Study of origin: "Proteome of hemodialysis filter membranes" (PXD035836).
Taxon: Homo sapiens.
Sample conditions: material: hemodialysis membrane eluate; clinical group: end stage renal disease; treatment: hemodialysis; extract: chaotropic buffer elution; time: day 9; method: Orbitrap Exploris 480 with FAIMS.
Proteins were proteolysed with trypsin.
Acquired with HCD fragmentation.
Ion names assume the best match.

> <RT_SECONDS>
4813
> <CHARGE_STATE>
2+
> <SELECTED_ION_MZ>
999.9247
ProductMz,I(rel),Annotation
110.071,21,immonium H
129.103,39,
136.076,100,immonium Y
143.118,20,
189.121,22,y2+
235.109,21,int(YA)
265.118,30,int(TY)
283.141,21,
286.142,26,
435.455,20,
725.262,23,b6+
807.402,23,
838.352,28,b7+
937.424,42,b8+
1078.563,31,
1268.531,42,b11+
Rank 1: GNDDHWIVDTDYDTYAV
Confidence: 90%
Modified residues: none; Monoisotopic mass: 1997.8279 Da; Matched intensity: 65%; Bond coverage: 5 of 16; Species: Homo sapiens; Measured neutral mass: 1997.835 Da; Cleavage: one end was not made by the enzyme; Stretches of unproven order: G1-W6, D9-D11, Y12-Y15, A16-V17